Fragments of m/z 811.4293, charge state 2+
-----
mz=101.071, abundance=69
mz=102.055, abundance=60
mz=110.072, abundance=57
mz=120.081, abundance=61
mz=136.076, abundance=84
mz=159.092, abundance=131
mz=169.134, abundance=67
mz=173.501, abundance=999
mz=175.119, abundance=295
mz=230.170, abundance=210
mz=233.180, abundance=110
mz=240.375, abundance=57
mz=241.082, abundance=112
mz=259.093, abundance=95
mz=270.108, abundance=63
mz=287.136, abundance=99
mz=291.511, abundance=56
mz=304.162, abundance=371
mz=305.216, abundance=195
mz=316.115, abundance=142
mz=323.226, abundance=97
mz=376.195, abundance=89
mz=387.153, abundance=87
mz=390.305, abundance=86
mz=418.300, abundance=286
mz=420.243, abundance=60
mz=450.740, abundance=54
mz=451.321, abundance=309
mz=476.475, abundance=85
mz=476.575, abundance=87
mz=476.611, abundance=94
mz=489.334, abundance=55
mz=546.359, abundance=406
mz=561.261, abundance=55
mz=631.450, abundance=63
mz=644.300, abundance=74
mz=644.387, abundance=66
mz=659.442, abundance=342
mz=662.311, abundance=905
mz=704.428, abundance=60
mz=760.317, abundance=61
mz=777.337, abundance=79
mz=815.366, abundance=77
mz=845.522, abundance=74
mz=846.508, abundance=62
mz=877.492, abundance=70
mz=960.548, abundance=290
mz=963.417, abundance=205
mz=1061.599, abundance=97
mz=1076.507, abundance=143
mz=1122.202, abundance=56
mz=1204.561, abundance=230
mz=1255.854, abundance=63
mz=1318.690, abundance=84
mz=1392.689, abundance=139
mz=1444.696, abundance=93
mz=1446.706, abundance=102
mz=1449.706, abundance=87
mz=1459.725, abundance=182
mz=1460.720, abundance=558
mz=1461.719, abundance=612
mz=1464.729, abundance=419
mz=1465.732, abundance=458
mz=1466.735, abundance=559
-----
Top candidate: [+304.2071]-LQIWDTAGEER
How sure: 0.99
Other candidates: none in contention
Molecular formula: C65[13C]7H113N17[15N]2O23
Calculated monoisotopic mass: 1620.8432 Da
Error: +0.5 ppm
Explained intensity: 43%
Backbone bonds with an ion: 8 of 10
Ions assigned: 101.071 (Imm-Q); 102.055 (Imm-E); 159.092 (Imm-W); 175.119 (y1); 287.136 (y2-NH3); 304.162 (y2); 305.216 (whole tag); 316.115 (internal GEE); 387.153 (internal AGEE); 390.305 (a1); 418.300 (b1); 546.359 (b2); 561.261 (y5); 631.450 (a3); 644.300 (y6-H2O); 659.442 (b3); 662.311 (y6); 760.317 (y7-NH3); 777.337 (y7); 845.522 (b4); 960.548 (b5); 963.417 (y8); 1061.599 (b6); 1076.507 (y9); 1204.561 (y10); 1318.690 (b9)

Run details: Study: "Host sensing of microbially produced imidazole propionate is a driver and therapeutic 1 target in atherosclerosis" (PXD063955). Sample source (organism): Mus musculus. Digestion of the proteins employed trypsin. Run on Orbitrap Fusion, fragmented with HCD.